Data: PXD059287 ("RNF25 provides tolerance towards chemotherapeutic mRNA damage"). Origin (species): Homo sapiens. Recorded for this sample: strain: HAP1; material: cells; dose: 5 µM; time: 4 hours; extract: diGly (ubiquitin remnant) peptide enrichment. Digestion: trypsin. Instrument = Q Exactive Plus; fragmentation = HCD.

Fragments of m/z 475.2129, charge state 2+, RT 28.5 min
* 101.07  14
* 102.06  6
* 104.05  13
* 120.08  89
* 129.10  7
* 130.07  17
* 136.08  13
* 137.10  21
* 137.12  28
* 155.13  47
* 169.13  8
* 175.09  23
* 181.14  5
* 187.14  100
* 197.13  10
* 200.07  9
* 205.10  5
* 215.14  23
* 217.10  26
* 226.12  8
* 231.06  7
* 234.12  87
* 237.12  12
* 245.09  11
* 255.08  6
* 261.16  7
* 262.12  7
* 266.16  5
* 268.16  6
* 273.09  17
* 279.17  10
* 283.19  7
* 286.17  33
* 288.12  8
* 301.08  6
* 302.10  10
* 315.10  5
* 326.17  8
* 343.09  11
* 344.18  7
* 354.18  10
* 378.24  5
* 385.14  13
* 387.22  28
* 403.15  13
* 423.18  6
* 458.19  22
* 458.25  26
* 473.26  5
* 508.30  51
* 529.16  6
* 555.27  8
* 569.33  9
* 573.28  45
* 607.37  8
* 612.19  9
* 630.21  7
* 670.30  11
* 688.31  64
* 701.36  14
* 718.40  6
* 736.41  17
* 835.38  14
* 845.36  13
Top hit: NFDDATMK(+8)
Match confidence: 99%
Modifications: a heavy SILAC label on K8; Molecular formula: C33[13C]6H60N8[15N]2O15S; Backbone bonds with an ion: 7 of 7; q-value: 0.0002; Source protein: Calponin-2 (CNN2, Q99439); Protein positions: 153-160; Organism: Homo sapiens
What each peak is: 104.05 (immonium M) | 120.08 (immonium F) | 137.12 (y1-H2O) | 155.13 (y1) | 231.06 (DD internal) | 234.12 (a2) | 245.09 (b2-NH3) | 262.12 (b2) | 268.16 (y2-H2O) | 286.17 (y2) | 288.12 (DAT internal) | 302.10 (DDA internal) | 387.22 (y3) | 403.15 (DDAT internal) | 458.25 (y4) | 555.27 (y5-H2O) | 573.28 (y5) | 670.30 (y6-H2O) | 688.31 (y6) | 835.38 (y7)